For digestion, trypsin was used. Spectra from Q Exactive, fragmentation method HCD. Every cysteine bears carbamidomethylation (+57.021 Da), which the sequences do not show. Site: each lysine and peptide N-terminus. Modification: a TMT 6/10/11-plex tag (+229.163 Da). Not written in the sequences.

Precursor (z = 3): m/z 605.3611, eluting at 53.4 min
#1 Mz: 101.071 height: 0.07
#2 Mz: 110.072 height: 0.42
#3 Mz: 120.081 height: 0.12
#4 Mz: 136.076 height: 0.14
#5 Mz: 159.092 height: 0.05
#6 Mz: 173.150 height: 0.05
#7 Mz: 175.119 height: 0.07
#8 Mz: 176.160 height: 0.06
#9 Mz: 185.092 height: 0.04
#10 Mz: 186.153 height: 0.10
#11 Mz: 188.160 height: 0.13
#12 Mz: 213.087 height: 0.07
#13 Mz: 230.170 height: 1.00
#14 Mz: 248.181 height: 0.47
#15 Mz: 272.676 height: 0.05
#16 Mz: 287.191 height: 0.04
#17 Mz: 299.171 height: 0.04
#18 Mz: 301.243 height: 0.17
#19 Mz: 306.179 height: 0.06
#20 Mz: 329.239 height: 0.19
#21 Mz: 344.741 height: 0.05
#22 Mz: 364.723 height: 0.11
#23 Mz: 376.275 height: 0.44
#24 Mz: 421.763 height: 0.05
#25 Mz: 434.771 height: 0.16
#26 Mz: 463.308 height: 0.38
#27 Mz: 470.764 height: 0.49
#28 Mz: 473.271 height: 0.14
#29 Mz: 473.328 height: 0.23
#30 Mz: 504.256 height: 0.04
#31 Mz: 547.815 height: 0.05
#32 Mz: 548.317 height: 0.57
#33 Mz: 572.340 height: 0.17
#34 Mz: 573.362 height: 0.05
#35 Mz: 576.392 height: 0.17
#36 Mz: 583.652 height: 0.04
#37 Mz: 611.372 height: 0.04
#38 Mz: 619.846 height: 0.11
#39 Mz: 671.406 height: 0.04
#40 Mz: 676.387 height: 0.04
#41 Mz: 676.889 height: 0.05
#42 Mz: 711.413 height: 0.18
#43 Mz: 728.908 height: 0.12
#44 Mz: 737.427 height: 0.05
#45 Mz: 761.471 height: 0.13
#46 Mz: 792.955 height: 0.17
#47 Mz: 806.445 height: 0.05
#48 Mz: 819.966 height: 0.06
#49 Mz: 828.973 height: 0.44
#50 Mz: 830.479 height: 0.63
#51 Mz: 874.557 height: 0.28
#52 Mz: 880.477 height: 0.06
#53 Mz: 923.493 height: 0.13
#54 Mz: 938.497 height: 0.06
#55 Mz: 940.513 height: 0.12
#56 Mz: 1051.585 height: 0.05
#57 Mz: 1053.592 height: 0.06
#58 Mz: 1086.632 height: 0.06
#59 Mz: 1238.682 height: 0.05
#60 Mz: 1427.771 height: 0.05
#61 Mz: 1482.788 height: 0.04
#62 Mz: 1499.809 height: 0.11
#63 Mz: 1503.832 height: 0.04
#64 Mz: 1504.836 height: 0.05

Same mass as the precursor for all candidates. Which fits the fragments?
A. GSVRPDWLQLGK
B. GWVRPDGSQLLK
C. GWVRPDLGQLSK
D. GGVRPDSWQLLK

(C)
Matched fragment ions of the b and y series: 3 for A, 10 for B, 16 for C and 2 for D.

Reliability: almost certain
Identified fragments:
ion	m/z
Imm-Q	101.07
Imm-W	159.09
cleaved tag	230.17
b1	287.19
internal LGQ	299.17
b4++	364.72
y1	376.28
y2	463.31
b6++	470.76
b2	473.27
b3	572.34
y3	576.39
b9++	619.85
y10++	671.41
b10++	676.39
b10++ isotope	676.89
b4-NH3	711.41
y5	761.47
y6	874.56
b6-NH3	923.49
b6	940.51
y8	1086.63
b9	1238.68